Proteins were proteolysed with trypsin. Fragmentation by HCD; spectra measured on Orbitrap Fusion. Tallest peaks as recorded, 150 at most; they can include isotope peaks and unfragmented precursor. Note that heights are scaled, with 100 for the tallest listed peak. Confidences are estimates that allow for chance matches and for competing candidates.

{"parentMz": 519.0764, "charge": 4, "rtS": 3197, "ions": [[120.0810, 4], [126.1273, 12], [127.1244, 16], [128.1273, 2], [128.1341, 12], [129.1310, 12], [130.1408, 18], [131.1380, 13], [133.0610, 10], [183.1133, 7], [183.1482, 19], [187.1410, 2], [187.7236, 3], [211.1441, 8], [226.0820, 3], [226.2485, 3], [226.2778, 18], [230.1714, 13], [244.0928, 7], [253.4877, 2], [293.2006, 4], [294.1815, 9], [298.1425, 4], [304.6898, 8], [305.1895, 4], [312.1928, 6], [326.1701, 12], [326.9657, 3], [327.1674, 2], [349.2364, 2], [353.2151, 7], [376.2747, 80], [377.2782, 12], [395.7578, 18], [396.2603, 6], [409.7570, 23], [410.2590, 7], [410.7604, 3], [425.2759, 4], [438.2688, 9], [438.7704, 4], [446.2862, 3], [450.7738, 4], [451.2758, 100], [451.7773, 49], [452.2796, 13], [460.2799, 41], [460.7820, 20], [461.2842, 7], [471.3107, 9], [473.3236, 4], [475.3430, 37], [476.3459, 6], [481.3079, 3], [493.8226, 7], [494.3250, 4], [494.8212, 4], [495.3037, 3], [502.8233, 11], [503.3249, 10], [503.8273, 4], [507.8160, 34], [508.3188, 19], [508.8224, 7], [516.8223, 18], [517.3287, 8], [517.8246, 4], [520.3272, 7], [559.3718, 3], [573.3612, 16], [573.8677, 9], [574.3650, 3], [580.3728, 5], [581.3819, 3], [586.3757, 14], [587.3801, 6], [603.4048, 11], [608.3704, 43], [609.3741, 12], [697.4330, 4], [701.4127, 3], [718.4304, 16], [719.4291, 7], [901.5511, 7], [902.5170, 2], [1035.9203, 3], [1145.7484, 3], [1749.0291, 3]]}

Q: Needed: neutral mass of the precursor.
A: Neutral mass: 2072.276 Da; formula: (m/z − 1.00728) × 4.

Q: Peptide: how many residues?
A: The peptide has 14 residues.

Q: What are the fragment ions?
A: y1 +K(tmt) at 376.2747 | y2 +V at 475.3430 | y3 +Q at 603.4048 | y4 +D at 718.4304 | b2 +(tmt)-LQ at 471.3107 | b3 +H at 608.3704 | b3²⁺ at 304.6898 | b4²⁺ +P at 353.2151 | b5²⁺ +L at 409.7570 | b6²⁺ +T at 460.2799 | b7²⁺ +I at 516.8223 | b8²⁺ +L at 573.3612 | y3-NH3 at 586.3757 | b6-H2O at 901.5511 | b6-H2O²⁺ at 451.2758 | b7-H2O²⁺ at 507.8160 | a3 at 580.3728 | internal PL-CO at 183.1482 | internal PL at 211.1441 | internal DQ at 244.0928 | internal PLT-H2O at 294.1815 | internal PLT at 312.1928 | internal PID at 326.1701 | internal PLTI at 425.2759 | tag ion at 230.1714 | tag reporter at 126.1273 | tag reporter at 127.1244 | tag reporter at 128.1273 | tag reporter at 128.1341 | tag reporter at 129.1310 | tag reporter at 130.1408 | tag reporter at 131.1380 | b3²⁺+i at 305.1895 | y1+i at 377.2782 | b5²⁺+i at 410.2590 | b5²⁺+2i at 410.7604 | b6-H2O²⁺+i at 451.7773 | b6-H2O²⁺+2i at 452.2796 | b6²⁺+i at 460.7820 | b6²⁺+2i at 461.2842 | y2+i at 476.3459 | b7-H2O²⁺+i at 508.3188 | b7-H2O²⁺+2i at 508.8224 | b7²⁺+i at 517.3287 | b8²⁺+i at 573.8677 | b8²⁺+2i at 574.3650 | y3-NH3+i at 587.3801 | b3+i at 609.3741 | y4+i at 719.4291

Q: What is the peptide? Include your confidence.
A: (tmt)-LQHPLTILPIDQVK(tmt)
Est. probability: 0.99

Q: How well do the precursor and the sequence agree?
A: Since the calculated m/z is 519.0764, the error works out to +0.1 ppm.